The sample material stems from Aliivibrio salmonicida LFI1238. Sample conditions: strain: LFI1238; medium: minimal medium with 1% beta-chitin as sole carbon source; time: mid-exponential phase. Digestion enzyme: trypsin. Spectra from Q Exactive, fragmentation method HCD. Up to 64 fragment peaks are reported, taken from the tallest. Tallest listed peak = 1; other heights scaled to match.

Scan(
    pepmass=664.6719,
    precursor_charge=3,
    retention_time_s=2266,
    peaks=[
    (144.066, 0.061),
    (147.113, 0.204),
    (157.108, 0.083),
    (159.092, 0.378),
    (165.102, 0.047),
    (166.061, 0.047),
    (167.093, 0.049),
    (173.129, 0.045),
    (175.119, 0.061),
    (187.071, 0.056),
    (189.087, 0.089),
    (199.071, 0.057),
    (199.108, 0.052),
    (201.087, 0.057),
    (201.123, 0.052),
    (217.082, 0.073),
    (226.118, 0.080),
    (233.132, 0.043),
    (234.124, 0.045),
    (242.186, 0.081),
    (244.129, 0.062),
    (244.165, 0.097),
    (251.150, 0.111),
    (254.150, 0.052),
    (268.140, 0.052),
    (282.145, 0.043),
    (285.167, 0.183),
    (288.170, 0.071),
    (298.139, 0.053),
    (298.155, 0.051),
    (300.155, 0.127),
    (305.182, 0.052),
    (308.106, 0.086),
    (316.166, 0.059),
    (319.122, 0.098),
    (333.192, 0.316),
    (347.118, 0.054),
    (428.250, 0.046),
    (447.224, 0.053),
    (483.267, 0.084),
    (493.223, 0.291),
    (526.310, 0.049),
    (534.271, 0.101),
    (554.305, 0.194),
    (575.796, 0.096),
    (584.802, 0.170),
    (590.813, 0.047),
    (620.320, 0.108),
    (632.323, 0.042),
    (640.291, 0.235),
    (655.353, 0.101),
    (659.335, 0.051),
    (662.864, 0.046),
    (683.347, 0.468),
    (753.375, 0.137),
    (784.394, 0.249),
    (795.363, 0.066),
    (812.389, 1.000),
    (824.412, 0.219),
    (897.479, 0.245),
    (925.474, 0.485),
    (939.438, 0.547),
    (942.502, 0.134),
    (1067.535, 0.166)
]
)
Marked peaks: 147.113 -> y1, 159.092 -> W immonium, 187.071 -> int DA, 199.108 -> int PT, 201.087 -> int AE, 226.118 -> int QP, 233.132 -> b4-H2O^2, 242.186 -> int LK, 244.129 -> int KD, 268.140 -> b2-NH3, 285.167 -> b2, 300.155 -> int DAL, 308.106 -> int FC[+57.0215], 316.166 -> y2-NH3, 319.122 -> int C[+57.0215]W-CO, 333.192 -> y2, 347.118 -> int C[+57.0215]W, 428.250 -> int LKDA, 447.224 -> int DALF, 483.267 -> b4, 493.223 -> y3, 526.310 -> a5, 534.271 -> y8^2, 554.305 -> b5, 575.796 -> b10-H2O^2, 584.802 -> b10^2, 590.813 -> y9^2, 620.320 -> b11^2, 640.291 -> y4, 655.353 -> a6, 683.347 -> b6, 753.375 -> y5, 784.394 -> a7, 795.363 -> b7-NH3, 812.389 -> b7, 824.412 -> y6, 897.479 -> a8, 925.474 -> b8, 939.438 -> y7, 1067.535 -> y8
Peptide candidates:
  RQPTAEELKDALFC[+57.0215]WK (0.99)
Modified residues: carbamidomethylation on C14 | Monoisotopic mass: 1990.9935 Da | Error: +0.2 ppm | Protein: Bifunctional purine biosynthesis protein PurH (purH, B6ENA8) | Residues: 408-423 | Species: Aliivibrio salmonicida | Order not shown by the fragments: R1-Q2, P3-T4